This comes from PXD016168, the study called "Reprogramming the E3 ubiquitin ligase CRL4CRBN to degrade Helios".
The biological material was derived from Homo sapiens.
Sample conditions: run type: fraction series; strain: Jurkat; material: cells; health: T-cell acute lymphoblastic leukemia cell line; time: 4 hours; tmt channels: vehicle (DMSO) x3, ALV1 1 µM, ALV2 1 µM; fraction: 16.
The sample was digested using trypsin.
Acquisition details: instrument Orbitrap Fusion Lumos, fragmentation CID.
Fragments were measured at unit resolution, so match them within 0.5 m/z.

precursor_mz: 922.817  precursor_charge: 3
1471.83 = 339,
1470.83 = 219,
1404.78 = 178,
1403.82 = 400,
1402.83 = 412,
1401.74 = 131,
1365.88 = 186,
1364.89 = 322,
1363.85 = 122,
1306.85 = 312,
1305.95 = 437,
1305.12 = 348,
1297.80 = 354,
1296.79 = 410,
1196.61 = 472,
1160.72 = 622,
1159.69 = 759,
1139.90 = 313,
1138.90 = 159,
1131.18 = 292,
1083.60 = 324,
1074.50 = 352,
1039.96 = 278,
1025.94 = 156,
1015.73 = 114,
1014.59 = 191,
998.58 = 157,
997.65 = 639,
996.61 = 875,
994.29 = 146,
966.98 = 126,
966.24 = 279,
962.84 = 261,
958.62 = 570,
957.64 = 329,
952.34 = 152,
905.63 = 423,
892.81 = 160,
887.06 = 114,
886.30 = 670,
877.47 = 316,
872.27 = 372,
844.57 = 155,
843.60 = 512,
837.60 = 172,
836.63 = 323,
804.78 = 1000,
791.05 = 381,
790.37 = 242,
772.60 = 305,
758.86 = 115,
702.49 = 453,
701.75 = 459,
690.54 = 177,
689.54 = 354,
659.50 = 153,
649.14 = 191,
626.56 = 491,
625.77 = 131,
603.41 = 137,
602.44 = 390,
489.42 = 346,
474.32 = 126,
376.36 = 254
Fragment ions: y(1) +K[TMT6plex] = 376.36 | y(2) +L = 489.42 | y(4) +SL = 689.54 | y(5) +F = 836.63 | y(6) +C[Carbamidomethyl] = 996.61 | y(7) +Y = 1159.69 | y(8) +H = 1296.79 | y(8)++ = 649.14 | y(13)++ = 905.63 | y(14)++ +N = 962.84 | b(2) +[TMT6plex]-ML = 474.32 | b(4) +QG = 659.50 | b(5) +L = 772.60 | b(6) +A = 843.60 | b(7) +N = 957.64 | b(8) +G = 1014.59 | b(12) = 1470.83 | b(13)++ +H = 804.78 | b(14)++ +Y = 886.30 | b(15)++ +C[Carbamidomethyl] = 966.24 | b(16)++ +F = 1039.96 | b(18)++ +SL = 1139.90 | b(3) or y(3) = 602.44 | y(4) isotope = 690.54 | y(5) isotope = 837.60 | b(6) isotope = 844.57 | y(6) isotope = 997.65 | b(8) isotope = 1015.73 | y(7) isotope = 1160.72 | y(8) isotope = 1297.80
Proposed peptide: [TMT6plex]-MLQGLANGPQC[Carbamidomethyl]AHYC[Carbamidomethyl]FSLLK[TMT6plex] - 99%
Modified residues: a TMT 6/10/11-plex tag on the N-terminus, carbamidomethylation on C11, carbamidomethylation on C15 and a TMT 6/10/11-plex tag on K20
Elemental formula: C117[13C]8H198N30[15N]2O32S3
Calculated mass: 2765.4221 Da
Cleavages seen: 13 of 19
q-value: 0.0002
Protein match: Nuclear pore complex protein Nup205 (NUP205, Q92621)
Protein positions: 516-535
Precursor neutral mass: 2765.429 Da